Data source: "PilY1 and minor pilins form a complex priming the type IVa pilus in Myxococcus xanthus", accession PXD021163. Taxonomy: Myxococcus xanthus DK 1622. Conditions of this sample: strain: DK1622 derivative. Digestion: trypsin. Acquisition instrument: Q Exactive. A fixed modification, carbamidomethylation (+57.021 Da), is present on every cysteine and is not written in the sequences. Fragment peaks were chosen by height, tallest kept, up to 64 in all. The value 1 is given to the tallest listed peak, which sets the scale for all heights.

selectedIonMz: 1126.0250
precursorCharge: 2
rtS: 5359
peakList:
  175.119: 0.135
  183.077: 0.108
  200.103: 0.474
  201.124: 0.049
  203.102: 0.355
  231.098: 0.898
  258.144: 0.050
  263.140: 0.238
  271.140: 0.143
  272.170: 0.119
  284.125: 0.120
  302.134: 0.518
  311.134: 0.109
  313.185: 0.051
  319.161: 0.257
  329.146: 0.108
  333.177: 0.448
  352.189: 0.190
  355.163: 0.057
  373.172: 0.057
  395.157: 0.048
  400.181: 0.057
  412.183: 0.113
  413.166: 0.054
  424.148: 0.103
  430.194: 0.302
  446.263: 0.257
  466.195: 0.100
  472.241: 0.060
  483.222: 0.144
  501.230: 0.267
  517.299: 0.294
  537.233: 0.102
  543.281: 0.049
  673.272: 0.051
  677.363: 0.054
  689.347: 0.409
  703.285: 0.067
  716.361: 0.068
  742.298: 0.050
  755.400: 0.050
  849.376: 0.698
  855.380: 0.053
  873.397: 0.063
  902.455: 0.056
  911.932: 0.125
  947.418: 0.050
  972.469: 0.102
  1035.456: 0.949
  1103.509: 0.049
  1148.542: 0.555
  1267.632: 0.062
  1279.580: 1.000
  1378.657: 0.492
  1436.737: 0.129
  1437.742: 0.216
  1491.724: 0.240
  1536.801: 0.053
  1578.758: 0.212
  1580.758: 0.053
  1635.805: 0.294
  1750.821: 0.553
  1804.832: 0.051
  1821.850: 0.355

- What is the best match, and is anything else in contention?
  TEAQAN[Deamidated]GSLVMLWCGDALGEK - 99%

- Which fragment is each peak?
  333.18 = y3, 446.26 = y4, 517.30 = y5, 689.35 = y7, 849.38 = y8, 1035.46 = y9, 1148.54 = y10, 1279.58 = y11, 1378.66 = y12, 1491.72 = y13, 1578.76 = y14, 1635.81 = y15, 1750.82 = y16, 1821.85 = y17, 231.10 = b2, 302.13 = b3, 430.19 = b4, 501.23 = b5, 673.27 = b7, 873.40 = b9, 972.47 = b10, 1103.51 = b11, 258.14 = y2-H2O, 1804.83 = y17-NH3, 284.13 = b3-H2O, 412.18 = b4-H2O, 413.17 = b4-NH3, 483.22 = b5-H2O, 742.30 = b8-H2O, 855.38 = b9-H2O, 203.10 = a2, 200.10 = int. AQ, 201.12 = int. SL, 271.14 = int. AQA, 311.13 = int. EAQ-H2O, 329.15 = int. EAQ, 373.17 = int. N[Deamidated]GSL, 400.18 = int. EAQA

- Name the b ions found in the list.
  b2, b3, b4, b5, b7, b9, b10 and b11.